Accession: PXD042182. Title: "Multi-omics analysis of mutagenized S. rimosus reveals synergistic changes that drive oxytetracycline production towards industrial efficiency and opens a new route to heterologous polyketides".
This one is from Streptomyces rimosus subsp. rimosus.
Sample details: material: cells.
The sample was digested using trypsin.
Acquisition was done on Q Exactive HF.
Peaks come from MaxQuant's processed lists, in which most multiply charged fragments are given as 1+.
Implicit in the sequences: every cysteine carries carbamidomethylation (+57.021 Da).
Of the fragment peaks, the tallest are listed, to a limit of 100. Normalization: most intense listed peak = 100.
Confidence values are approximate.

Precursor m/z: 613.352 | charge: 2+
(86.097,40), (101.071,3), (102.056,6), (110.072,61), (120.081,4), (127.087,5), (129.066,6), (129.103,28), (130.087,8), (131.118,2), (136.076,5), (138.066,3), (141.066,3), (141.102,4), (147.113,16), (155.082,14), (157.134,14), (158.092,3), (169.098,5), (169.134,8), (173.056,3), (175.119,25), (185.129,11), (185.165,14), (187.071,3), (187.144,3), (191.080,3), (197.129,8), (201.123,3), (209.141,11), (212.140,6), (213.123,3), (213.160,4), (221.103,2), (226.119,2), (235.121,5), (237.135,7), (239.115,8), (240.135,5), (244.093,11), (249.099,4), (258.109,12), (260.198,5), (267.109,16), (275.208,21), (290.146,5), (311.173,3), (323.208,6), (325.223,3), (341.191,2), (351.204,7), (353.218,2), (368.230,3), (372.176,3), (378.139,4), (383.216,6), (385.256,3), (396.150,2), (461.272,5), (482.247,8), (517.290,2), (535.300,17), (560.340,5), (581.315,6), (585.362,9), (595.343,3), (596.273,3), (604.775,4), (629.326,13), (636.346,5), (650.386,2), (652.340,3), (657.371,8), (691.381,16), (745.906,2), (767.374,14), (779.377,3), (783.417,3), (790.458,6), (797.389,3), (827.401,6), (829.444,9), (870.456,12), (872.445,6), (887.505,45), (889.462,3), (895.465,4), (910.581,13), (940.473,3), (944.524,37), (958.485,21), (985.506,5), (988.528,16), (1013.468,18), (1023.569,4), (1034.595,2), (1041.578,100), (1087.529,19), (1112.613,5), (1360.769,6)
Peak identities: 147.113 y1, 275.208 y2, 461.272 y4, 560.340 y5, 691.381 y6, 790.458 y7, 887.505 y8, 944.524 y9, 1041.578 y10, 1112.613 y11, 185.129 b2, 129.103 y1-H2O, 130.087 y1-NH3, 1023.569 y10-H2O, 157.134 a2, 226.119 internal-APG, 351.204 internal-PGPV, 482.247 internal-PGPVM, 581.315 internal-PGPVMV, 86.097 immonium L/I
Candidate: LAPGPVMVADKK [99%]
PTMs: none; Formula: C55H96N14O15S; Share of listed intensity explained: 40%; Bond coverage: 10 of 11; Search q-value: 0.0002; From protein: NADH-quinone oxidoreductase subunit D (nqo3, A0ABY3Z3V3); Position in protein: 312-323; Taxon: Streptomyces rimosus; Measured neutral mass: 1224.689 Da